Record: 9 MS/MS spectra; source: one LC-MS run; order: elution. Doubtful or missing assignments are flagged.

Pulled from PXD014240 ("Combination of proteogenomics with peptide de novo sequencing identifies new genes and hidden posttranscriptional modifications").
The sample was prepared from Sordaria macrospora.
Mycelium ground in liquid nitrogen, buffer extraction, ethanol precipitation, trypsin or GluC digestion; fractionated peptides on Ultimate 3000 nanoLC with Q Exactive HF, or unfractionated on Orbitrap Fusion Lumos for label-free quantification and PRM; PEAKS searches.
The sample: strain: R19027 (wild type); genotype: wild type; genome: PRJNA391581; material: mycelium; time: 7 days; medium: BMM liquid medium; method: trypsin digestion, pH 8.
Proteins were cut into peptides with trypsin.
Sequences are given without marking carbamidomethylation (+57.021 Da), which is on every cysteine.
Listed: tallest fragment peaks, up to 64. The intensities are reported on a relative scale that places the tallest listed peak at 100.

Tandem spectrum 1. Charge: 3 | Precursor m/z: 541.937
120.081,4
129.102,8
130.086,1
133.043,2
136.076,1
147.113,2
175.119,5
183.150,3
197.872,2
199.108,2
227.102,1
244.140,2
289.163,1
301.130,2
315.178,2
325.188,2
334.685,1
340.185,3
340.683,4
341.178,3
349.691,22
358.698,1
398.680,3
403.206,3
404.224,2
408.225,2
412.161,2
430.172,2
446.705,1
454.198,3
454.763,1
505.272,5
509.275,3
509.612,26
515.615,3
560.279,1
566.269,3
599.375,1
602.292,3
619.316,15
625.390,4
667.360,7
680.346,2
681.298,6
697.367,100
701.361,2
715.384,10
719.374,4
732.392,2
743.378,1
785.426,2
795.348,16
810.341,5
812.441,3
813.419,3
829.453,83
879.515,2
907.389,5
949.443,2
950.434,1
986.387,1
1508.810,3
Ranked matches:
1. RSS(+79.97)RLDPINTTGAR | 0.80
2. RS(+79.97)SRLDPINTTGAR | 0.10
The site of the modification is ambiguous.
Taxon: Sordaria macrospora
Peak assignments for the first candidate:
120.081,4 [unknown]
129.102,8 [unknown]
130.086,1 [unknown]
133.043,2 [unknown]
136.076,1 [unknown]
147.113,2 [unknown]
175.119,5 [y1]
183.150,3 [unknown]
197.872,2 [unknown]
199.108,2 [unknown]
227.102,1 [unknown]
244.140,2 [b2]
289.163,1 [unknown]
301.130,2 [unknown]
315.178,2 [unknown]
325.188,2 [internal PIN]
334.685,1 [unknown]
340.185,3 [unknown]
340.683,4 [unknown]
341.178,3 [unknown]
349.691,22 [unknown]
358.698,1 [unknown]
398.680,3 [unknown]
403.206,3 [unknown]
404.224,2 [y4]
408.225,2 [unknown]
412.161,2 [unknown]
430.172,2 [unknown]
446.705,1 [b7++]
454.198,3 [unknown]
454.763,1 [unknown]
505.272,5 [y5]
509.275,3 [p-H3PO4+++]
509.612,26 [unknown]
515.615,3 [unknown]
560.279,1 [unknown]
566.269,3 [unknown]
599.375,1 [unknown]
602.292,3 [y6-NH3]
619.316,15 [y6]
625.390,4 [unknown]
667.360,7 [unknown]
680.346,2 [unknown]
681.298,6 [unknown]
697.367,100 [b6-H3PO4]
701.361,2 [unknown]
715.384,10 [unknown]
719.374,4 [unknown]
732.392,2 [y7]
743.378,1 [unknown]
785.426,2 [unknown]
795.348,16 [b6]
810.341,5 [unknown]
812.441,3 [unknown]
813.419,3 [unknown]
829.453,83 [y8]
879.515,2 [unknown]
907.389,5 [unknown]
949.443,2 [unknown]
950.434,1 [unknown]
986.387,1 [unknown]
1508.810,3 [unknown]

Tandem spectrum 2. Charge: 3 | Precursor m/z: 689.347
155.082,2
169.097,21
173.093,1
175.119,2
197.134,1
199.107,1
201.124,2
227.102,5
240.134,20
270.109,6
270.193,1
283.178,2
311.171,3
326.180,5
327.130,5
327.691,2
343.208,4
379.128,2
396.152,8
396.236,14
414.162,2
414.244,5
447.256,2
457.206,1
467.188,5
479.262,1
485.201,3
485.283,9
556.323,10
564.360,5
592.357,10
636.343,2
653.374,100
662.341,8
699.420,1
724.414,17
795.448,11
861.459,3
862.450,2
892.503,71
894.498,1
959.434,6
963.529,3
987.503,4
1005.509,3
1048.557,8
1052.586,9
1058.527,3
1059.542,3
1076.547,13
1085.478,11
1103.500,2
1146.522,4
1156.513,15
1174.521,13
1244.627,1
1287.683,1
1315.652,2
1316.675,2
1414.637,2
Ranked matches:
1. RLGS(+79.97)PVPGDGSAPAAPAAAPAR | 0.95
Backbone bonds with an ion: 12 of 21
Taxon: Sordaria macrospora
Peak assignments:
155.082,2 [internal PG]
169.097,21 [internal AP]
173.093,1 [unknown]
175.119,2 [y1]
197.134,1 [unknown]
199.107,1 [unknown]
201.124,2 [unknown]
227.102,5 [unknown]
240.134,20 [internal APA]
270.109,6 [internal PGD]
270.193,1 [b2]
283.178,2 [unknown]
311.171,3 [internal APAA]
326.180,5 [y3-NH3]
327.130,5 [internal PGDG]
327.691,2 [unknown]
343.208,4 [y3]
379.128,2 [unknown]
396.152,8 [unknown]
396.236,14 [b4-H3PO4]
414.162,2 [internal PGDGS]
414.244,5 [y4]
447.256,2 [unknown]
457.206,1 [unknown]
467.188,5 [unknown]
479.262,1 [internal PAAPAA]
485.201,3 [internal PGDGSA]
485.283,9 [y5]
556.323,10 [y6]
564.360,5 [unknown]
592.357,10 [b6-H3PO4]
636.343,2 [y7-NH3]
653.374,100 [y7]
662.341,8 [unknown]
699.420,1 [unknown]
724.414,17 [y8]
795.448,11 [y9]
861.459,3 [b9-H3PO4]
862.450,2 [unknown]
892.503,71 [y10]
894.498,1 [unknown]
959.434,6 [b9]
963.529,3 [y11]
987.503,4 [unknown]
1005.509,3 [b11-H3PO4]
1048.557,8 [unknown]
1052.586,9 [unknown]
1058.527,3 [unknown]
1059.542,3 [unknown]
1076.547,13 [b12-H3PO4]
1085.478,11 [b11-H2O]
1103.500,2 [b11]
1146.522,4 [unknown]
1156.513,15 [b12-H2O]
1174.521,13 [b12]
1244.627,1 [b14-H3PO4]
1287.683,1 [unknown]
1315.652,2 [b15-H3PO4]
1316.675,2 [unknown]
1414.637,2 [unknown]

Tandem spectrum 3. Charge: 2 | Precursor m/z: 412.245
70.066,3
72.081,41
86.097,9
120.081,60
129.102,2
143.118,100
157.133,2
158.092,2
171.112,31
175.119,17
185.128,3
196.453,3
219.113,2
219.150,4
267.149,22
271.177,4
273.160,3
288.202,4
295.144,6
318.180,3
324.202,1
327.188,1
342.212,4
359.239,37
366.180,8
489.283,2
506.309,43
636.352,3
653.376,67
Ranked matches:
1. AVFFAIR | 0.99
Backbone bonds with an ion: 5 of 6
Taxon: Sordaria macrospora
Cleavage: one end was not made by the enzyme
Peak assignments:
70.066,3 [unknown]
72.081,41 [Imm-V]
86.097,9 [Imm-L/I]
120.081,60 [Imm-F]
129.102,2 [unknown]
143.118,100 [a2]
157.133,2 [internal AI-CO]
158.092,2 [y1-NH3]
171.112,31 [b2]
175.119,17 [y1]
185.128,3 [internal AI]
196.453,3 [unknown]
219.113,2 [internal FA]
219.150,4 [unknown]
267.149,22 [internal FF-CO]
271.177,4 [y2-NH3]
273.160,3 [unknown]
288.202,4 [y2]
295.144,6 [internal FF]
318.180,3 [b3]
324.202,1 [unknown]
327.188,1 [y5++]
342.212,4 [y3-NH3]
359.239,37 [y3]
366.180,8 [internal FFA]
489.283,2 [y4-NH3]
506.309,43 [y4]
636.352,3 [y5-NH3]
653.376,67 [y5]

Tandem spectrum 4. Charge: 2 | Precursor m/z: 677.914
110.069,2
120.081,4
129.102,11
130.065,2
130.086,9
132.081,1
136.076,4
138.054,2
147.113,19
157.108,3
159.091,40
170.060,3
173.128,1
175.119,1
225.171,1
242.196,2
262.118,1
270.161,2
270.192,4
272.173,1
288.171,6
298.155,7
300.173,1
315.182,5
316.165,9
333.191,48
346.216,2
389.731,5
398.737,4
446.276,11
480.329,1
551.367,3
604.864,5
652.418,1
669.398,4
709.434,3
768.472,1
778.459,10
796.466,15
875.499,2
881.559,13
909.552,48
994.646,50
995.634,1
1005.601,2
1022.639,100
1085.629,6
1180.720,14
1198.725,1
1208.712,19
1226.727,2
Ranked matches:
1. RIPIATGSLIWK | 0.99
Backbone bonds with an ion: 10 of 11
Taxon: Sordaria macrospora
Cleavage: one end was not made by the enzyme
Peak assignments:
110.069,2 [unknown]
120.081,4 [unknown]
129.102,11 [y1-H2O]
130.065,2 [unknown]
130.086,9 [y1-NH3]
132.081,1 [unknown]
136.076,4 [unknown]
138.054,2 [unknown]
147.113,19 [y1]
157.108,3 [unknown]
159.091,40 [Imm-W]
170.060,3 [unknown]
173.128,1 [unknown]
175.119,1 [unknown]
225.171,1 [unknown]
242.196,2 [a2]
262.118,1 [unknown]
270.161,2 [unknown]
270.192,4 [b2]
272.173,1 [internal IW-CO]
288.171,6 [unknown]
298.155,7 [unknown]
300.173,1 [internal IW]
315.182,5 [y2-H2O]
316.165,9 [y2-NH3]
333.191,48 [y2]
346.216,2 [b7-H2O++]
389.731,5 [b8-H2O++]
398.737,4 [b8++]
446.276,11 [y3]
480.329,1 [b4]
551.367,3 [b5]
604.864,5 [b11++]
652.418,1 [b6]
669.398,4 [p-NH3++]
709.434,3 [b7]
768.472,1 [a8]
778.459,10 [b8-H2O]
796.466,15 [b8]
875.499,2 [y8]
881.559,13 [a9]
909.552,48 [b9]
994.646,50 [a10]
995.634,1 [unknown]
1005.601,2 [b10-NH3]
1022.639,100 [b10]
1085.629,6 [y10]
1180.720,14 [y11-H2O]
1198.725,1 [y11]
1208.712,19 [b11]
1226.727,2 [unknown]

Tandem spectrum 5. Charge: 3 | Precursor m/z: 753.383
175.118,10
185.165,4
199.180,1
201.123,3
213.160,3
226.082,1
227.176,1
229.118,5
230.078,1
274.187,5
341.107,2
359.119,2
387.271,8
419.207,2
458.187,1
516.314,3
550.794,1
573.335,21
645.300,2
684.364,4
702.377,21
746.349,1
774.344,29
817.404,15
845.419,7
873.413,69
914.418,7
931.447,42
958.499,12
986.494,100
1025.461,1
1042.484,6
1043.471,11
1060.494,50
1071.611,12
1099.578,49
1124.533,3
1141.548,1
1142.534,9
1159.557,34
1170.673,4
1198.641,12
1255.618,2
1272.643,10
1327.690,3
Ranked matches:
1. M(+31.99)VRPEEVLIVENDEGEIVR | 0.80
2. something unlisted | 0.20
Peak assignments:
175.118,10 [y1]
185.165,4 [internal VL-CO]
199.180,1 [internal LI-CO]
201.123,3 [internal EV-CO]
213.160,3 [internal VL]
226.082,1 [unknown]
227.176,1 [internal LI]
229.118,5 [internal EV]
230.078,1 [internal ND]
274.187,5 [y2]
341.107,2 [internal END-H2O]
359.119,2 [internal END]
387.271,8 [y3]
419.207,2 [b3]
458.187,1 [internal VEND]
516.314,3 [y4]
550.794,1 [unknown]
573.335,21 [y5]
645.300,2 [b5]
684.364,4 [y6-H2O]
702.377,21 [y6]
746.349,1 [a6]
774.344,29 [b6]
817.404,15 [y7]
845.419,7 [a7]
873.413,69 [b7]
914.418,7 [y8-NH3]
931.447,42 [y8]
958.499,12 [a8]
986.494,100 [b8]
1025.461,1 [unknown]
1042.484,6 [y9-H2O]
1043.471,11 [y9-NH3]
1060.494,50 [y9]
1071.611,12 [unknown]
1099.578,49 [b9]
1124.533,3 [unknown]
1141.548,1 [y10-H2O]
1142.534,9 [y10-NH3]
1159.557,34 [y10]
1170.673,4 [unknown]
1198.641,12 [b10]
1255.618,2 [y11-NH3]
1272.643,10 [y11]
1327.690,3 [b11]

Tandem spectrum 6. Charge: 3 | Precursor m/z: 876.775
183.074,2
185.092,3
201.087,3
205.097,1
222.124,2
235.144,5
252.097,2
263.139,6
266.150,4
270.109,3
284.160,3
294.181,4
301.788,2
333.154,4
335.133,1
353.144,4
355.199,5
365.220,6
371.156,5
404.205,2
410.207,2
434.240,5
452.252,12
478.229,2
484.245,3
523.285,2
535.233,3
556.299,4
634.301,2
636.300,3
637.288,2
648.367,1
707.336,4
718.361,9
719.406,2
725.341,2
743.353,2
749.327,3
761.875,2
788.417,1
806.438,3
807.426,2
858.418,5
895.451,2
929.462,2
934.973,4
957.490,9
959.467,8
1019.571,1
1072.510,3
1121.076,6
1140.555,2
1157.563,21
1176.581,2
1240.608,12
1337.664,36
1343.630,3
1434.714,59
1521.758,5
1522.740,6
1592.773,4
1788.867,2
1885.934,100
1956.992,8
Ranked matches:
1. EASTPSVAPPVASPPPADVSTNPFHR | 0.90
Backbone bonds with an ion: 12 of 25
Taxon: Sordaria macrospora
Cleavage: one end was not made by the enzyme
Peak assignments:
183.074,2 [b2-H2O]
185.092,3 [internal PS]
201.087,3 [b2]
205.097,1 [unknown]
222.124,2 [unknown]
235.144,5 [unknown]
252.097,2 [unknown]
263.139,6 [unknown]
266.150,4 [internal APP]
270.109,3 [b3-H2O]
284.160,3 [internal PSV]
294.181,4 [internal PPV]
301.788,2 [unknown]
333.154,4 [unknown]
335.133,1 [unknown]
353.144,4 [unknown]
355.199,5 [internal PSVA]
365.220,6 [internal VAPP]
371.156,5 [b4-H2O]
404.205,2 [unknown]
410.207,2 [unknown]
434.240,5 [unknown]
452.252,12 [internal PSVAP]
478.229,2 [internal PPPAD]
484.245,3 [unknown]
523.285,2 [unknown]
535.233,3 [unknown]
556.299,4 [y4]
634.301,2 [unknown]
636.300,3 [unknown]
637.288,2 [unknown]
648.367,1 [unknown]
707.336,4 [unknown]
718.361,9 [unknown]
719.406,2 [unknown]
725.341,2 [b8-H2O]
743.353,2 [b8]
749.327,3 [unknown]
761.875,2 [unknown]
788.417,1 [unknown]
806.438,3 [unknown]
807.426,2 [unknown]
858.418,5 [y7]
895.451,2 [unknown]
929.462,2 [unknown]
934.973,4 [y18-NH3++]
957.490,9 [y8]
959.467,8 [unknown]
1019.571,1 [unknown]
1072.510,3 [y9]
1121.076,6 [unknown]
1140.555,2 [unknown]
1157.563,21 [unknown]
1176.581,2 [b13-H2O]
1240.608,12 [y11]
1337.664,36 [y12]
1343.630,3 [unknown]
1434.714,59 [y13]
1521.758,5 [y14]
1522.740,6 [unknown]
1592.773,4 [y15]
1788.867,2 [unknown]
1885.934,100 [y18]
1956.992,8 [y19]

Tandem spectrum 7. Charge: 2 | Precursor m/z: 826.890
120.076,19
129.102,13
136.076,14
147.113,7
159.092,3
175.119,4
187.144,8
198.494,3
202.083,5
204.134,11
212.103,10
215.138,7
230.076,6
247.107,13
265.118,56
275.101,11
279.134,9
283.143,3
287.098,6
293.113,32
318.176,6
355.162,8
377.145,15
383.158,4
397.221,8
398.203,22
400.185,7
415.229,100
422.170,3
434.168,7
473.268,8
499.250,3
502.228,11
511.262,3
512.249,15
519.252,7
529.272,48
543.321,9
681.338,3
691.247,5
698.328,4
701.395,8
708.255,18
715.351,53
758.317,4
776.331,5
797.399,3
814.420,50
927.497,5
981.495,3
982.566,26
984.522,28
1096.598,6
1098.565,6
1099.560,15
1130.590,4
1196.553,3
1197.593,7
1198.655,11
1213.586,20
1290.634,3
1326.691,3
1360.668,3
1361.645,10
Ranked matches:
1. EYFNN(+0.98)GIVWNPNGK | 0.85
2. EYFN(+0.98)NGIVWNPNGK | 0.15
The site of the modification is ambiguous.
Backbone bonds with an ion: 12 of 13
Taxon: Sordaria macrospora
Peak assignments for the first candidate:
120.076,19 [unknown]
129.102,13 [y1-H2O]
136.076,14 [Imm-Y]
147.113,7 [y1]
159.092,3 [Imm-W]
175.119,4 [unknown]
187.144,8 [unknown]
198.494,3 [unknown]
202.083,5 [internal NN(+0.98)-CO]
204.134,11 [y2]
212.103,10 [internal NP]
215.138,7 [unknown]
230.076,6 [internal NN(+0.98)]
247.107,13 [unknown]
265.118,56 [a2]
275.101,11 [b2-H2O]
279.134,9 [unknown]
283.143,3 [unknown]
287.098,6 [internal NN(+0.98)G]
293.113,32 [b2]
318.176,6 [y3]
355.162,8 [unknown]
377.145,15 [internal FNN(+0.98)]
383.158,4 [unknown]
397.221,8 [y4-H2O]
398.203,22 [y4-NH3]
400.185,7 [internal NN(+0.98)GI]
415.229,100 [y4]
422.170,3 [b3-H2O]
434.168,7 [internal FNN(+0.98)G]
473.268,8 [unknown]
499.250,3 [unknown]
502.228,11 [unknown]
511.262,3 [unknown]
512.249,15 [y5-NH3]
519.252,7 [unknown]
529.272,48 [y5]
543.321,9 [unknown]
681.338,3 [unknown]
691.247,5 [unknown]
698.328,4 [y6-NH3]
701.395,8 [unknown]
708.255,18 [b6-H2O]
715.351,53 [y6]
758.317,4 [unknown]
776.331,5 [unknown]
797.399,3 [y7-NH3]
814.420,50 [y7]
927.497,5 [y8]
981.495,3 [unknown]
982.566,26 [unknown]
984.522,28 [y9]
1096.598,6 [unknown]
1098.565,6 [unknown]
1099.560,15 [y10]
1130.590,4 [unknown]
1196.553,3 [y11-NH3]
1197.593,7 [unknown]
1198.655,11 [unknown]
1213.586,20 [y11]
1290.634,3 [unknown]
1326.691,3 [unknown]
1360.668,3 [y12]
1361.645,10 [unknown]

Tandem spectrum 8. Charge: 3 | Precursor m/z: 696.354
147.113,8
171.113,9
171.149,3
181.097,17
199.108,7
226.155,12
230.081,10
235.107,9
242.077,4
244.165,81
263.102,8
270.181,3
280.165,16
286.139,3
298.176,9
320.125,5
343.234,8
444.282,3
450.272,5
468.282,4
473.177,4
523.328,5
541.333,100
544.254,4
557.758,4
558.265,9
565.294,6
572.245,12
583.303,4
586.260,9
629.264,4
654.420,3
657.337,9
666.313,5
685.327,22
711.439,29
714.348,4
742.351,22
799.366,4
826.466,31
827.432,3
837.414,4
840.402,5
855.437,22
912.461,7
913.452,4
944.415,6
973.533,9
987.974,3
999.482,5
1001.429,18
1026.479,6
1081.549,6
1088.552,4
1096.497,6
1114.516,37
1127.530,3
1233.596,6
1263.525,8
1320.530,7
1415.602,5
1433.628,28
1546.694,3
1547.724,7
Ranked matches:
1. IGYDHVGLGSDFDGIPTVPK | 0.99
Backbone bonds with an ion: 16 of 19
Taxon: Sordaria macrospora
Cleavage: one end was not made by the enzyme
Peak assignments:
147.113,8 [y1]
171.113,9 [b2]
171.149,3 [unknown]
181.097,17 [internal PT-H2O]
199.108,7 [internal PT]
226.155,12 [y2-H2O]
230.081,10 [unknown]
235.107,9 [internal DF-CO]
242.077,4 [unknown]
244.165,81 [y2]
263.102,8 [internal DF]
270.181,3 [internal VGL]
280.165,16 [internal PTV-H2O]
286.139,3 [internal DGI]
298.176,9 [internal PTV]
320.125,5 [internal FDG]
343.234,8 [y3]
444.282,3 [y4]
450.272,5 [unknown]
468.282,4 [unknown]
473.177,4 [internal GYDH]
523.328,5 [y5-H2O]
541.333,100 [y5]
544.254,4 [unknown]
557.758,4 [b11++]
558.265,9 [a5]
565.294,6 [unknown]
572.245,12 [unknown]
583.303,4 [unknown]
586.260,9 [b5]
629.264,4 [unknown]
654.420,3 [y6]
657.337,9 [a6]
666.313,5 [unknown]
685.327,22 [b6]
711.439,29 [y7]
714.348,4 [unknown]
742.351,22 [b7]
799.366,4 [unknown]
826.466,31 [y8]
827.432,3 [unknown]
837.414,4 [unknown]
840.402,5 [unknown]
855.437,22 [b8]
912.461,7 [b9]
913.452,4 [unknown]
944.415,6 [unknown]
973.533,9 [y9]
987.974,3 [unknown]
999.482,5 [b10]
1001.429,18 [unknown]
1026.479,6 [unknown]
1081.549,6 [unknown]
1088.552,4 [y10]
1096.497,6 [b11-H2O]
1114.516,37 [b11]
1127.530,3 [unknown]
1233.596,6 [unknown]
1263.525,8 [unknown]
1320.530,7 [unknown]
1415.602,5 [unknown]
1433.628,28 [b14]
1546.694,3 [unknown]
1547.724,7 [unknown]

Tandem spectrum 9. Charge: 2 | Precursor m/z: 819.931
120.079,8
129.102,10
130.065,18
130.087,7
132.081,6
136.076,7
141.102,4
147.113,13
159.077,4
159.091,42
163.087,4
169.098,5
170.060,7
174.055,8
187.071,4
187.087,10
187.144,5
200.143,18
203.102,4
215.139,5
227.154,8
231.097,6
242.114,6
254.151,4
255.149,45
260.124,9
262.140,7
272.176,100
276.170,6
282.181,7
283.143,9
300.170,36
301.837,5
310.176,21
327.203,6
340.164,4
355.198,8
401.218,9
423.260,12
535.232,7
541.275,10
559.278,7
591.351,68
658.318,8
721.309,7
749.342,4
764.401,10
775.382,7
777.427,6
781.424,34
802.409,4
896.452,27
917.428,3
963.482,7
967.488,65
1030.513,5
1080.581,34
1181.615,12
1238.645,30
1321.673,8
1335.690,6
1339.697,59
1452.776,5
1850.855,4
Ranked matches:
1. WLTGTIADW(+3.99)PALYK | 0.90
Backbone bonds with an ion: 12 of 13
Taxon: Sordaria macrospora
Peak assignments:
120.079,8 [unknown]
129.102,10 [y1-H2O]
130.065,18 [unknown]
130.087,7 [y1-NH3]
132.081,6 [unknown]
136.076,7 [Imm-Y]
141.102,4 [internal PA-CO]
147.113,13 [y1]
159.077,4 [internal TG]
159.091,42 [Imm-W]
163.087,4 [unknown]
169.098,5 [internal PA]
170.060,7 [unknown]
174.055,8 [unknown]
187.071,4 [internal AD]
187.087,10 [unknown]
187.144,5 [internal LT-CO]
200.143,18 [unknown]
203.102,4 [unknown]
215.139,5 [internal LT]
227.154,8 [unknown]
231.097,6 [unknown]
242.114,6 [internal TGT-H2O]
254.151,4 [unknown]
255.149,45 [unknown]
260.124,9 [internal TGT]
262.140,7 [unknown]
272.176,100 [a2]
276.170,6 [unknown]
282.181,7 [internal PAL]
283.143,9 [unknown]
300.170,36 [b2]
301.837,5 [unknown]
310.176,21 [y2]
327.203,6 [unknown]
340.164,4 [unknown]
355.198,8 [unknown]
401.218,9 [b3]
423.260,12 [y3]
535.232,7 [unknown]
541.275,10 [b5-H2O]
559.278,7 [unknown]
591.351,68 [y5]
658.318,8 [unknown]
721.309,7 [unknown]
749.342,4 [unknown]
764.401,10 [y6-NH3]
775.382,7 [unknown]
777.427,6 [unknown]
781.424,34 [y6]
802.409,4 [unknown]
896.452,27 [y7]
917.428,3 [unknown]
963.482,7 [unknown]
967.488,65 [y8]
1030.513,5 [unknown]
1080.581,34 [y9]
1181.615,12 [y10]
1238.645,30 [y11]
1321.673,8 [y12-H2O]
1335.690,6 [unknown]
1339.697,59 [y12]
1452.776,5 [y13]
1850.855,4 [unknown]